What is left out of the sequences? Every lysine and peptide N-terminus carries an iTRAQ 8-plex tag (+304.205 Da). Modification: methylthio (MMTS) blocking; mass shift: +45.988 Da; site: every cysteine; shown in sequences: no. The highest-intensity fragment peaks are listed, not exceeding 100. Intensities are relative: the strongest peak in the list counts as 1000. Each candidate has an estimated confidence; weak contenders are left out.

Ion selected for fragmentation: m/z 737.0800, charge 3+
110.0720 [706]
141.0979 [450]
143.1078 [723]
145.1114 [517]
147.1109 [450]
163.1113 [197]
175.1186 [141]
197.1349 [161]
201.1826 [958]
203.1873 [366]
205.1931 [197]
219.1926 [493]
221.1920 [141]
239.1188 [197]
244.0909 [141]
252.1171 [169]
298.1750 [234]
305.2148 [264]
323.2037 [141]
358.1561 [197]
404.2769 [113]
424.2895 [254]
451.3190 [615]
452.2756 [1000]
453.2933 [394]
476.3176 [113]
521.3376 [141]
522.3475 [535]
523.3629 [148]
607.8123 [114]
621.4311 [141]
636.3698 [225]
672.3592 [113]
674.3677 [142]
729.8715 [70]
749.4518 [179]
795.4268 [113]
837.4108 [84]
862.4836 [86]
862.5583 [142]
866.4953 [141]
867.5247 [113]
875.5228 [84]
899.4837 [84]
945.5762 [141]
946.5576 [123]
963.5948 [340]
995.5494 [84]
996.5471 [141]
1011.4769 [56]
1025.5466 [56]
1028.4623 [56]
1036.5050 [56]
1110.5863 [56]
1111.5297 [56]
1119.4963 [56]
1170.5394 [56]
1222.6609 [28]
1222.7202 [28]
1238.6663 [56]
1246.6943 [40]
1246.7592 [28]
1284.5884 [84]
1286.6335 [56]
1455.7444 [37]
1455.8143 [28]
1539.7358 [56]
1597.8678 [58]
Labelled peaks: 451.3190 = y1 +K; 522.3475 = y2 +A; 621.4311 = y3 +V; 866.4953 = y5 +NM; 995.5494 = y6 +E; 452.2756 = b1 +F; 636.3698 = b3 +PS; 749.4518 = b4 +L; 963.5948 = b6 +LT; 672.3592 = b9++ +HNE; 945.5762 = b6-H2O; 424.2895 = a1; 521.3376 = a2; 298.1750 = internal-PSL; 110.0720 = imm H; 305.2148 = tag ion
First choice: FPSLLTHNENMVAK [99%]
PTMs: only the fixed ones
Molecular formula: C85[13C]14H161N25[15N]2O27S
Calculated monoisotopic mass: 2208.2186 Da
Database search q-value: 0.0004
Protein's organism: Homo sapiens

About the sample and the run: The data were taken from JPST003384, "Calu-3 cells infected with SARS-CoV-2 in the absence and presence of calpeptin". The sample analysed here came from Homo sapiens. Sample conditions: strain: Calu-3; material: cells. For digestion, trypsin was used. The mass spectrometer used for acquisition was TripleTOF 5600.